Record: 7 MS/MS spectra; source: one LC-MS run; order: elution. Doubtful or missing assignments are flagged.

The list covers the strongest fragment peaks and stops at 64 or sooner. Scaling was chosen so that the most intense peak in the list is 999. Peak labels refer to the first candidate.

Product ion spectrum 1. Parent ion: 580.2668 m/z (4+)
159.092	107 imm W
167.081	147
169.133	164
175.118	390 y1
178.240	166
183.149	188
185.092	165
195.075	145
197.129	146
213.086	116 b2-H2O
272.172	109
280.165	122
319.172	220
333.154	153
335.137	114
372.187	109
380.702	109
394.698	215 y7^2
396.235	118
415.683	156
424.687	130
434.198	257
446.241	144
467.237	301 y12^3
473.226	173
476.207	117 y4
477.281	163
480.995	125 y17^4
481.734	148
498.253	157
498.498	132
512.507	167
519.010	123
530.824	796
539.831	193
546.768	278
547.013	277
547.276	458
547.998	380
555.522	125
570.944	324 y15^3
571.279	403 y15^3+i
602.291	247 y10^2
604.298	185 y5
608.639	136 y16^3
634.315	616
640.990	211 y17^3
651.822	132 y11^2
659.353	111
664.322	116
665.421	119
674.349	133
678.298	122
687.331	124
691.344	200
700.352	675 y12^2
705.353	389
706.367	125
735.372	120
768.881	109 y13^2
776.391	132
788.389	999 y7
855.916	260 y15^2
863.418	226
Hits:
  ETS(ph)PISSHPVTWQPSKEGDR, likely
  ET(ph)SPISSHPVTWQPSKEGDR, unlikely
Positional isomers that this scan does not fully resolve.

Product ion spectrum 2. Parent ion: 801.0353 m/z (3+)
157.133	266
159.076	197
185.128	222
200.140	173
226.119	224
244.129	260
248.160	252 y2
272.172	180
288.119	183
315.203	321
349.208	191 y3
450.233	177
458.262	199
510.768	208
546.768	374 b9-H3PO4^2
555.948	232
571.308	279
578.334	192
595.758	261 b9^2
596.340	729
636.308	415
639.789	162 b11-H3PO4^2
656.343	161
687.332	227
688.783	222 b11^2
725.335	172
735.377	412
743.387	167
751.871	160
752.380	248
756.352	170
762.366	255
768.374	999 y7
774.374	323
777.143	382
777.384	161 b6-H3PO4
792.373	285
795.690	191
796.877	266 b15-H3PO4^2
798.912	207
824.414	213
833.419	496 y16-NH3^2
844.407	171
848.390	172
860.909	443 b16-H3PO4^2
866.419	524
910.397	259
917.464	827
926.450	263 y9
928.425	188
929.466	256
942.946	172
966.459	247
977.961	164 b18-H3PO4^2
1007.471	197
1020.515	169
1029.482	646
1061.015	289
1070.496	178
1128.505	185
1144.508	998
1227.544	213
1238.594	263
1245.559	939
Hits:
  RYTMS(ph)RSLDGEVGTGQYATTK, unlikely
  RYT(ph)MSRSLDGEVGTGQYATTK, unlikely
  RYTMSRS(ph)LDGEVGTGQYATTK, unlikely
Positional isomers that this scan does not fully resolve.
Probably co-isolated: IDKTDYMVGSYGPR [z=2] - 272.172 is y2; 458.262 is b4; 636.308 is y6; 735.377 is y7; 866.419 is y8; 966.459 is b8; 1029.482 is y9; 1144.508 is y10; 1245.559 is y11

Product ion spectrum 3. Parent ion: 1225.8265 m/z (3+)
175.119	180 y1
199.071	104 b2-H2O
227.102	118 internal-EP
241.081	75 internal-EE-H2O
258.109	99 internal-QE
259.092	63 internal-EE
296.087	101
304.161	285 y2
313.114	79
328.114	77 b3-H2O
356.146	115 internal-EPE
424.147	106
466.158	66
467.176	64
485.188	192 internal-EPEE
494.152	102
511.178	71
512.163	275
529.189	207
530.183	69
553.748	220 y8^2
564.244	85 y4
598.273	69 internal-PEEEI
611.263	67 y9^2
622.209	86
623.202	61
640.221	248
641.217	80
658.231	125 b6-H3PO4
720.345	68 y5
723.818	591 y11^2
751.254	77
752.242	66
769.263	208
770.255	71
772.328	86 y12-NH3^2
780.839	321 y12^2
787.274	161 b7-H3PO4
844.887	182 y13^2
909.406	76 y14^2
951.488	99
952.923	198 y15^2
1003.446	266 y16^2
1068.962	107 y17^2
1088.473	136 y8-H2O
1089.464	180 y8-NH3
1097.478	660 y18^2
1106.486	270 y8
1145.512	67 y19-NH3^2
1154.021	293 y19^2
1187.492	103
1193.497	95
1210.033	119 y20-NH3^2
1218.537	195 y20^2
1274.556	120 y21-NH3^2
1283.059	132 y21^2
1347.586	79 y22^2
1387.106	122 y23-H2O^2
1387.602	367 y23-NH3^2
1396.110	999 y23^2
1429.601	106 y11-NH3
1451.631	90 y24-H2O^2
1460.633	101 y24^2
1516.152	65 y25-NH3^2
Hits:
  ESES(ph)DQEPEEEIGMTSEKNPQDEQERMEER, possible
  ES(ph)ESDQEPEEEIGMTSEKNPQDEQERMEER, possible
Positional isomers that this scan does not fully resolve.

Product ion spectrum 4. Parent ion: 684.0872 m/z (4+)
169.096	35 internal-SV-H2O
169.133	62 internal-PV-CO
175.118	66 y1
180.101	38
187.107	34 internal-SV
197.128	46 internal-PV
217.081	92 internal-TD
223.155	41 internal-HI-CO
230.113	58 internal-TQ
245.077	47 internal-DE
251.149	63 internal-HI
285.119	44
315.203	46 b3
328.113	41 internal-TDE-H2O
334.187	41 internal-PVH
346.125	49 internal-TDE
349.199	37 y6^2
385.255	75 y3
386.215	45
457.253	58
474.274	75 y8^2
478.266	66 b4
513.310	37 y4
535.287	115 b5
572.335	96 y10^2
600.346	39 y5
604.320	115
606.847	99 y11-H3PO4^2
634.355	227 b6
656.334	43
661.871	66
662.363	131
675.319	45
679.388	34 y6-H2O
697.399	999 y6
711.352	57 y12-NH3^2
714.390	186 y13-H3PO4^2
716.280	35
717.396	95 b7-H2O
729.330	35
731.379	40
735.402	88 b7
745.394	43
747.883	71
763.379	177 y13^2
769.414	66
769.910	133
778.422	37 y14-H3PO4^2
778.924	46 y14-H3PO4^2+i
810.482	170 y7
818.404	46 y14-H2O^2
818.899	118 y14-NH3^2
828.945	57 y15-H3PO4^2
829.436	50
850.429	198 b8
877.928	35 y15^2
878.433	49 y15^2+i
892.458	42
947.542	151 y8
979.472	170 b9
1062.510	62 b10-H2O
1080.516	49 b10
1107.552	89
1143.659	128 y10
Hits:
  KSVYGVTDETQSQS(ph)PVHIPSQPIR, probable
Calculated monoisotopic mass: 2732.3171 Da | Precursor mass error: +1.0 ppm | Matched intensity: 79%

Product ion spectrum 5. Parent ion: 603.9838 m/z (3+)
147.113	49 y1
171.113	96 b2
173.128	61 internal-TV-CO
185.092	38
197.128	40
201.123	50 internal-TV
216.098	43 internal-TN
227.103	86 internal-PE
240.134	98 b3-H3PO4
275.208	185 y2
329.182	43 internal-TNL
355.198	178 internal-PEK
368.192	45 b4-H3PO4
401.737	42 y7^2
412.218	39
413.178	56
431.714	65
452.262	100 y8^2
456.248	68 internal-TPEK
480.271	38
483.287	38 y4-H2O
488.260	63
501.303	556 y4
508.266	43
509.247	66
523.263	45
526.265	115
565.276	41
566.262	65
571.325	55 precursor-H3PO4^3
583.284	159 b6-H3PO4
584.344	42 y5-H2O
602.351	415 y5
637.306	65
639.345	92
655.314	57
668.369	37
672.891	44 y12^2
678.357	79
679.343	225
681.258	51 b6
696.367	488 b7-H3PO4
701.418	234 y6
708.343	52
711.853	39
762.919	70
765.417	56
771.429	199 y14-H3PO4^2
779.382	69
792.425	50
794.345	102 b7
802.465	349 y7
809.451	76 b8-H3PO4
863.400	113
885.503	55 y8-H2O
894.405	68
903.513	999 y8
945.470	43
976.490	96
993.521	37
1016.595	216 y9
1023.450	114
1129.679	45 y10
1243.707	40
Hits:
  GIS(ph)QTNLITTVTPEKK, confident
Calculated monoisotopic mass: 1808.9285 Da | Precursor mass error: +0.6 ppm | Matched intensity: 71%
Probably co-isolated: QLFHPEQLITGKEDAANNYAR [z=4] - 523.263 is y4; 637.306 is y5; 708.343 is y6; 779.382 is y7; 894.405 is y8; 993.521 is b8; 1023.450 is y9

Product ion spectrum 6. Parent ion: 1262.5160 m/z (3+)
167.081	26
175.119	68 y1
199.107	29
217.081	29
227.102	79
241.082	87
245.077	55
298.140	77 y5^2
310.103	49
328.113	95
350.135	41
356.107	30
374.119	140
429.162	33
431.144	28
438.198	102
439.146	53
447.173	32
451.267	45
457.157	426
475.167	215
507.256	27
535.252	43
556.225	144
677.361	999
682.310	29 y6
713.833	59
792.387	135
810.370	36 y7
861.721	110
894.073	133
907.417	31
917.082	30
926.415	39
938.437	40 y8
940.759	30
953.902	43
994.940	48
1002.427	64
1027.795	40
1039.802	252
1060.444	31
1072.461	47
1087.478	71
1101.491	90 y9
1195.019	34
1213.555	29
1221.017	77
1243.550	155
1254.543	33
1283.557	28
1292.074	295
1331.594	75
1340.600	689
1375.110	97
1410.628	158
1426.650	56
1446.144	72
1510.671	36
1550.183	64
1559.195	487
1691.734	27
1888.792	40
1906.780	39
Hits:
  WNSNDLMDKMES(ph)PEPEESQDEIYQQSGSEFR, unlikely
  WNSNDLMDKMESPEPEES(ph)QDEIYQQSGSEFR, unlikely
  WNS(ph)NDLMDKMESPEPEESQDEIYQQSGSEFR, unlikely
Positional isomers that this scan does not fully resolve.

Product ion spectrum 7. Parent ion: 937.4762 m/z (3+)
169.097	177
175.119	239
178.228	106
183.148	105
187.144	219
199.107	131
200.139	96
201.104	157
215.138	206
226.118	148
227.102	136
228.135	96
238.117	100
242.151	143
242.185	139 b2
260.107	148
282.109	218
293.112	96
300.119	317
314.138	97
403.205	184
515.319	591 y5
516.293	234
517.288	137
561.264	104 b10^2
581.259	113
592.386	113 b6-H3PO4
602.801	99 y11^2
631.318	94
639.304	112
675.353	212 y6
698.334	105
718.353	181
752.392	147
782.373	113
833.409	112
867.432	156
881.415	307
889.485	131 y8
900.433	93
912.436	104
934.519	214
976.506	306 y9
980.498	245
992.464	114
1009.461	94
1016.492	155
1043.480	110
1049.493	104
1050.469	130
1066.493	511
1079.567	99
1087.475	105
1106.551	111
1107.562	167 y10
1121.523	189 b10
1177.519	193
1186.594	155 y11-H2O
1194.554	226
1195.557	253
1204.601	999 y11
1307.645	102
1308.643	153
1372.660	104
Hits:
  IKS(ph)PAISTENISSVVPMSTLC(cam)PLGTK, likely
  IKSPAIS(ph)TENISSVVPMSTLC(cam)PLGTK, unlikely
Positional isomers that this scan does not fully resolve.

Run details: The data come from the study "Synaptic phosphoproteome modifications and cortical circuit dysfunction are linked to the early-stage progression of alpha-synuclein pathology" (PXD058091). The sample was obtained from Mus musculus. Sample conditions: strain: C57; material: sensorimotor cortex homogenate; treatment: alpha-synuclein preformed fibrils; time: 3 months post-injection; extract: phosphopeptide enrichment (PolyMAC). Digestion: trypsin. MS/MS on Orbitrap Fusion Lumos, fragmentation by HCD.